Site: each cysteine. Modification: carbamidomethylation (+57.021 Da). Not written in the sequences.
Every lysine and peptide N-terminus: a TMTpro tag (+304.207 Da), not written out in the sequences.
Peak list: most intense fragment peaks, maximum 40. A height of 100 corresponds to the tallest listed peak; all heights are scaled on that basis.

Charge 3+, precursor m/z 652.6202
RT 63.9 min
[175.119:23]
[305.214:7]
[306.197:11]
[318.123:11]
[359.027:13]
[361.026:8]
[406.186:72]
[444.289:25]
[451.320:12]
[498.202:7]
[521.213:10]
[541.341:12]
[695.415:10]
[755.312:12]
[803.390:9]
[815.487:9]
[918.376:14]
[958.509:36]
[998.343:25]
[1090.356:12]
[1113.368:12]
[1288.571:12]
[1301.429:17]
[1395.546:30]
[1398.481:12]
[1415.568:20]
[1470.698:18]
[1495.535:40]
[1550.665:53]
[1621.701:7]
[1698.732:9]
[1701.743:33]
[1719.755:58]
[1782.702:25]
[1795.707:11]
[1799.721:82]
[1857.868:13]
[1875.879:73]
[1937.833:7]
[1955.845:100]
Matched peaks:
175.119: y1
305.214: intact tag
318.123: y2-NH3
406.186: y3
498.202: internal PPGMD
521.213: y4
541.341: b2-NH3
695.415: b4-NH3
755.312: y6
958.509: b6
998.343: y7
1113.368: y8
1288.571: b8
1301.429: y10
1398.481: y11
1495.535: y12
1550.665: b10
1621.701: b11
1955.845: p
Best hit: RPPGMDY[Phospho]SFDACR
Match confidence: almost certain, 99%
Calculated monoisotopic mass: 1954.8392 Da
Precursor mass error: -0.2 ppm
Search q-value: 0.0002
Protein match: Fibroblast growth factor receptor 3 (Fgfr3, Q61851)
Position in protein: 565-577
Precursor neutral mass: 1954.839 Da

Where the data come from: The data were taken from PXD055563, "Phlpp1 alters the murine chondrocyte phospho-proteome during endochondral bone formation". The sample was sourced from Mus musculus. The sample: material: chondrocytes; extract: phosphopeptide enriched (Fe-NTA); fraction: 04. The peptides come from proteins digested with trypsin. Mass spectrometer used: Orbitrap Fusion Lumos.